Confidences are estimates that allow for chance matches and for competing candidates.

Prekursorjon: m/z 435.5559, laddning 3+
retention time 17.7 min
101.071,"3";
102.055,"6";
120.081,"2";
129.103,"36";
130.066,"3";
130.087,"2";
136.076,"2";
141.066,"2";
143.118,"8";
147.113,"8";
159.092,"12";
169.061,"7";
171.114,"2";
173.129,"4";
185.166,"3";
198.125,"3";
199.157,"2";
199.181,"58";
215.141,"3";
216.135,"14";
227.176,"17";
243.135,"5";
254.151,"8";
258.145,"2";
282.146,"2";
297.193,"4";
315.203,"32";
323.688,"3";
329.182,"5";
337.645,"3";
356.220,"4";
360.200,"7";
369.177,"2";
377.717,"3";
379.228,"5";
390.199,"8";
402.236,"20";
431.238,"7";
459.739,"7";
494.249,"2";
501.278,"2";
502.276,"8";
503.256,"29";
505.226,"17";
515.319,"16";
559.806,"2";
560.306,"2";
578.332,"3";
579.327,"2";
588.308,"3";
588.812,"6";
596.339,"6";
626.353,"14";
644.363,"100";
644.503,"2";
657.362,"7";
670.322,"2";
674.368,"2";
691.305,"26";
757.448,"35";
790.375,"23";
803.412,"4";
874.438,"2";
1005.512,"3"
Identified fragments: {"y1": 147.113, "y3": 390.199, "y4": 505.226, "y5": 691.305, "y6": 790.375, "y7++": 459.739, "y8": 1005.512, "y8++": 503.256, "y10++": 588.308, "b5++": 258.145, "y1-H2O": 129.103, "y1-NH3": 130.087, "y2-NH3++": 130.066, "y5-NH3++": 337.645, "y8-H2O++": 494.249, "b2-H2O": 169.061, "b3-H2O": 282.146, "b4-H2O": 369.177, "b6-H2O": 596.339, "a1": 102.055, "imm(W)": 159.092}
Potential peptides:
* EGISKVWDNEK	99%
Modified residues: none; Backbone bonds with an ion: 8 of 10; Precursor neutral mass: 1303.646 Da
Looks chimeric with: IIEISPAK (2+, m/z 435.77): b2 227.176, y3 315.203, b3 356.220, y4 402.236, y5 515.319, y6 644.363, y7 757.448

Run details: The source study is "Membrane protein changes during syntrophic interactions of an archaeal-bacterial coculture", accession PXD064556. Organisms in this study: Nitratidesulfovibrio vulgaris str. Hildenborough and Methanococcus maripaludis S2. Recorded for this sample: treatment: monoculture; material: whole cells; medium: CCMA medium, anaerobic, 37 °C; time: stationary phase. Protease for the digest: trypsin. Mass spectrometer Orbitrap Exploris 480, fragmentation HCD.